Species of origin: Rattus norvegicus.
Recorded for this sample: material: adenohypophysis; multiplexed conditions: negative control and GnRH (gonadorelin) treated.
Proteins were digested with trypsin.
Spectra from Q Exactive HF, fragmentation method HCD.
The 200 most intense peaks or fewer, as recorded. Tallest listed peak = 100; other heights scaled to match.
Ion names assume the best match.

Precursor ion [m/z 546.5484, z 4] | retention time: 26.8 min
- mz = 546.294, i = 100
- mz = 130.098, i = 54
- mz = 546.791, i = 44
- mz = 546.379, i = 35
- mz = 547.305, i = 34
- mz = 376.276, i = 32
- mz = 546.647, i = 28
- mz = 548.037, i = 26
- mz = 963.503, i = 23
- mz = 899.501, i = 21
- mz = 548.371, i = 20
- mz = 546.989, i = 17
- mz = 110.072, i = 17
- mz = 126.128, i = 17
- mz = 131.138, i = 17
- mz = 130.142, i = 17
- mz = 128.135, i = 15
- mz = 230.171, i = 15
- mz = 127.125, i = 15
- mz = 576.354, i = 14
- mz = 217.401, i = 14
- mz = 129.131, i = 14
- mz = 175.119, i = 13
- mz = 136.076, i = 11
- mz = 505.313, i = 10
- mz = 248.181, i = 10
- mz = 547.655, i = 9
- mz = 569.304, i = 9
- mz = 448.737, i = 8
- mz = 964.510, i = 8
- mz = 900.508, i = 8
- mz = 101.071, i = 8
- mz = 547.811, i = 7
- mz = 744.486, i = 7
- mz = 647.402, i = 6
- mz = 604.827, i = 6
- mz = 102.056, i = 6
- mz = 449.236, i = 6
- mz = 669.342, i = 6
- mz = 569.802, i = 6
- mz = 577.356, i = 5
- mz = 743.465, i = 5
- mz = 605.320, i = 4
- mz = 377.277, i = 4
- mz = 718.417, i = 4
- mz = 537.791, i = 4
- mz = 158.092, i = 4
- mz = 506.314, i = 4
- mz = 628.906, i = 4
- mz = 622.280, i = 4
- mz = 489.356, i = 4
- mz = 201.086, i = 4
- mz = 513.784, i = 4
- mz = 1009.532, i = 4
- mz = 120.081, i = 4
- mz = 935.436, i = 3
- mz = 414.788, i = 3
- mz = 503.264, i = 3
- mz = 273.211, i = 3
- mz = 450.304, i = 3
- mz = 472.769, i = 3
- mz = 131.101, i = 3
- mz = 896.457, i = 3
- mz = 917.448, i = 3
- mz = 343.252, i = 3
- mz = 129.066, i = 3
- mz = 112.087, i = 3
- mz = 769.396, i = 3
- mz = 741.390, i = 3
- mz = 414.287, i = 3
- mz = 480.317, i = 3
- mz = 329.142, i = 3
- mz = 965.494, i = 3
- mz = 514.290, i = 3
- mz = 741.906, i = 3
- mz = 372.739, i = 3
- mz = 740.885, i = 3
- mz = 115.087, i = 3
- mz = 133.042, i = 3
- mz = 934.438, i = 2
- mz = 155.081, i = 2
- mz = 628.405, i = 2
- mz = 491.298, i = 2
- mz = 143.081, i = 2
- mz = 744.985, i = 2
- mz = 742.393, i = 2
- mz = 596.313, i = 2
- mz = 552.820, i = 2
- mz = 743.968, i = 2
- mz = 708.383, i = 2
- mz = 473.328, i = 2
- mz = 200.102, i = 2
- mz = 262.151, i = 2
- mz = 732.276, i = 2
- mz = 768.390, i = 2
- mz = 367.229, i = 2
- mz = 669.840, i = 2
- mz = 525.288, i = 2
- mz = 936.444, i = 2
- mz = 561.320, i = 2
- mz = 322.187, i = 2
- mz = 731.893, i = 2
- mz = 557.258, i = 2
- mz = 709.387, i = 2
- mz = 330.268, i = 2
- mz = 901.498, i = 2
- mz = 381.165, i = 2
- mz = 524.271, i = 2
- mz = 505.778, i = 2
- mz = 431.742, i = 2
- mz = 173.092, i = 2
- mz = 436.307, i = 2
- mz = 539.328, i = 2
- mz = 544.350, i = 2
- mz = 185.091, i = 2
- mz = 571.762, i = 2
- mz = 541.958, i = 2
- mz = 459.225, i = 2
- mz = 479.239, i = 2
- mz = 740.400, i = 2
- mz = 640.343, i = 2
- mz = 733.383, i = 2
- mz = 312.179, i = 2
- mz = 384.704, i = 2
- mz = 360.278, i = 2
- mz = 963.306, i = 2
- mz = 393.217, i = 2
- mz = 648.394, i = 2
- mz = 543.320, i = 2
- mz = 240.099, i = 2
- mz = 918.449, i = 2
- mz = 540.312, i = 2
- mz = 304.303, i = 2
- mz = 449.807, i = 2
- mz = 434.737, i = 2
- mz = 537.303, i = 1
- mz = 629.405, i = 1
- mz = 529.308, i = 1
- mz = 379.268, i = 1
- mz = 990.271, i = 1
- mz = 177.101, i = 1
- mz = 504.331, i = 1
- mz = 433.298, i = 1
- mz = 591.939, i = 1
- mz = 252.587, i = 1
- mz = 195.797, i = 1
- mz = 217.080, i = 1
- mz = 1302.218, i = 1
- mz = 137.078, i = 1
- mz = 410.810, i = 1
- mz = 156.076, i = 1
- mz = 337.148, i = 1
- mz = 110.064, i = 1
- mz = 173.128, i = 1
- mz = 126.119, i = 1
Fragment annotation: 101.07 (imm Q) | 102.06 (imm E) | 110.07 (imm H) | 126.12 (reporter) | 126.13 (reporter) | 127.13 (reporter) | 128.14 (reporter) | 129.13 (reporter) | 130.14 (reporter) | 131.14 (reporter) | 133.04 (imm C(cam)) | 230.17 (cleaved tag) | 329.14 (internal QAE) | 367.23 (b1) | 376.28 (y1) | 377.28 (y1 13C) | 384.70 (b4++) | 448.74 (b5++) | 449.24 (b5++ 13C) | 480.32 (b2) | 505.31 (y2) | 506.31 (y2 13C) | 569.30 (b7++) | 569.80 (b7++ 13C) | 576.35 (y3) | 577.36 (y3 13C) | 596.31 (b8-NH3++) | 604.83 (b8++) | 640.34 (b3) | 647.40 (y4) | 669.34 (b9++) | 669.84 (b9++ 13C) | 708.38 (y11++) | 718.42 (y5) | 733.38 (b10++) | 768.39 (b4) | 896.46 (b5) | 1009.53 (b6)
Proposed peptide: (tmt)-HLC(cam)QQLQAEQAAAEK(tmt) - 99%
Modifications: a TMT 6/10/11-plex tag on the N-terminus, carbamidomethylation on C3 and a TMT 6/10/11-plex tag on K15 | Precursor error: +3.4 ppm | Bonds covered: 14 of 14 | Protein: Nuclear mitotic apparatus protein 1 (Numa1, F1LW91) | Residues: 1359-1373 | Organism: Rattus norvegicus | Residues whose order the peaks leave open: none